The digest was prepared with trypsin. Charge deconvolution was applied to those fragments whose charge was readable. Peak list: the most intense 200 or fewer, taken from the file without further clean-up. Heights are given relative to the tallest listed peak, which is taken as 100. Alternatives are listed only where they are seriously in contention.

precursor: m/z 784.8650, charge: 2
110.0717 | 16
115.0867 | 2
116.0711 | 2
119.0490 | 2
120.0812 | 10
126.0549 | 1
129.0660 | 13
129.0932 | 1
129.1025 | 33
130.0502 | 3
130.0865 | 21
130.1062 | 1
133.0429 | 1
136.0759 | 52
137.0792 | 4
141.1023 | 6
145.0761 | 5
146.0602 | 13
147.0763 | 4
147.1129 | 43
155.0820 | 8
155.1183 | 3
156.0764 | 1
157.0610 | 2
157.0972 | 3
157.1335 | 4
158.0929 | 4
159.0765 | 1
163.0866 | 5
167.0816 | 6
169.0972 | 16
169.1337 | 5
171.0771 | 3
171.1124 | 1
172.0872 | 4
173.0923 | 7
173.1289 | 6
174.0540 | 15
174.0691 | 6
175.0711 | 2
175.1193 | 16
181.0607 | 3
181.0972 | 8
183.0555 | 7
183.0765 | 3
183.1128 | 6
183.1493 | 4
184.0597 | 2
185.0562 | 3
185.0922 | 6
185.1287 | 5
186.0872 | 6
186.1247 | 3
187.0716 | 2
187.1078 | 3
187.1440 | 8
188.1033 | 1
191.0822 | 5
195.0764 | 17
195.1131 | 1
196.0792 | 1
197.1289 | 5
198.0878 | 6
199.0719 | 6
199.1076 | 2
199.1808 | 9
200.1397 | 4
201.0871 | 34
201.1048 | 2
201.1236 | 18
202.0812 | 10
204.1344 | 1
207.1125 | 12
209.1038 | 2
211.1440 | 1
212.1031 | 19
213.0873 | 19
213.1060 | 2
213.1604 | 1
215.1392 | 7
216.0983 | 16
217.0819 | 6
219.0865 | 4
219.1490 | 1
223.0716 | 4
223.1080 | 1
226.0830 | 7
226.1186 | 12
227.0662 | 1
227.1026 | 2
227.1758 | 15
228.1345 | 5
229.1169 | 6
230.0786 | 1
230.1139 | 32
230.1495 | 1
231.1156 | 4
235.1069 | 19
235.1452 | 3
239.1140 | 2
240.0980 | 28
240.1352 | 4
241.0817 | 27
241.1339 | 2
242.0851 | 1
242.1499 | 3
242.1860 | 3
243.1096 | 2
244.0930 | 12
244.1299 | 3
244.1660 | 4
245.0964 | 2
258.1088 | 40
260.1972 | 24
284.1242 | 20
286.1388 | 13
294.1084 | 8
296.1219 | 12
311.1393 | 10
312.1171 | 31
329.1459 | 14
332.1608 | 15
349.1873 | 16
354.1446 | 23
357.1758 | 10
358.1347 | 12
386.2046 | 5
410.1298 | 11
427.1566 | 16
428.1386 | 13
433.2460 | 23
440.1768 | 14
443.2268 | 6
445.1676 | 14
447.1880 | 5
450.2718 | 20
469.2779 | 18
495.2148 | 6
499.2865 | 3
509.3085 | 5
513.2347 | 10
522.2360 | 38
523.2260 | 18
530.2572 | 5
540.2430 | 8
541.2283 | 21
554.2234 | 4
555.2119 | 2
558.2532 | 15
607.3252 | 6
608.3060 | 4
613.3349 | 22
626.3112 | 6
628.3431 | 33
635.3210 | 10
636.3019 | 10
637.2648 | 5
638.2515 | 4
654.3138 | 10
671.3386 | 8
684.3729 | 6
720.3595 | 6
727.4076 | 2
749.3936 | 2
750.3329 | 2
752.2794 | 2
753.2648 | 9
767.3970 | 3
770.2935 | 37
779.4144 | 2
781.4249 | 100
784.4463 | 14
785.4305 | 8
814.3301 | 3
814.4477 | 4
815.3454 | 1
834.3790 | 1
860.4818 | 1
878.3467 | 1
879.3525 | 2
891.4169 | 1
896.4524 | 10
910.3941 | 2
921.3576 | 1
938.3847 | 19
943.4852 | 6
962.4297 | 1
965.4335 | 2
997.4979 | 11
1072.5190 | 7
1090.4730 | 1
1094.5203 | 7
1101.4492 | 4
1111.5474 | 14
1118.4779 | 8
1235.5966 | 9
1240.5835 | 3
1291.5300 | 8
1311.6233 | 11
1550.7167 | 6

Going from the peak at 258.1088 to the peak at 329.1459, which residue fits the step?
The match is alanine (A): gap 71.0371, residue mass 71.0371.

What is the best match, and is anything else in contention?
QEAENTDPAYW[Trp->Kynurenin]IK
Confidence: highly likely

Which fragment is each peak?
y(1)+ at 147.11, y(2)+ at 260.20, y(3)+ at 450.27, y(4)+ at 613.33, y(5)+ at 684.37, y(6)+ at 781.42, y(7)+ at 896.45, y(8)+ at 997.50, y(9)+ at 1111.55, y(10)+ at 1240.58, y(11)+ at 1311.62, b(2)+ at 258.11, b(3)+ at 329.15, y(1)-H2O+ at 129.10, y(1)-NH3+ at 130.09, y(2)-H2O+ at 242.19, y(3)-NH3+ at 433.25, y(9)-NH3+ at 1094.52, b(2)-H2O+ at 240.10, b(2)-NH3+ at 241.08, b(3)-H2O+ at 311.14, b(3)-NH3+ at 312.12, b(4)-H2O+ at 440.18, b(5)-H2O+ at 554.22, b(7)-H2O+ at 770.29, b(9)-H2O+ at 938.38, b(10)-H2O+ at 1101.45, b(11)-H2O+ at 1291.53, a(2)+ at 230.11, internal-PA-CO at 141.10, internal-PA at 169.10, internal-EA-CO at 173.09, internal-EA-H2O at 183.08, internal-DP-CO at 185.09, internal-NT-CO at 188.10, internal-NT-H2O at 198.09, internal-TD-H2O at 199.07, internal-EA at 201.09, internal-AY-CO at 207.11, internal-DP at 213.09, internal-NT at 216.10, internal-TD at 217.08, internal-EN-H2O at 226.08, internal-AY at 235.11, internal-EN at 244.09, internal-DPA at 284.12, internal-PAY at 332.16, internal-YW[Trp->Kynurenin] at 354.14, internal-DPAY at 447.19, internal-PAYW[Trp->Kynurenin] at 522.24, internal-PAYW[Trp->Kynurenin]I at 635.32, imm Y at 136.08, y(1)-H2O+ M+1 at 130.11, imm Y M+1 at 137.08, a(2)+ M+1 at 231.12, b(2)-NH3+ M+1 at 242.09, internal-EN M+1 at 245.10

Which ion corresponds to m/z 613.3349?
m/z 613.3349 is labelled y(4)+, which refers to the last 4 residues (YWIK), charge 1+.

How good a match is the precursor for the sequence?
The theoretical value, m/z 784.8650, yields a relative error of 0.0 ppm.

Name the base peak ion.
The ion y(6)+ gives the peak at m/z 781.4249; it corresponds to the last 6 residues (PAYWIK), charge 1+.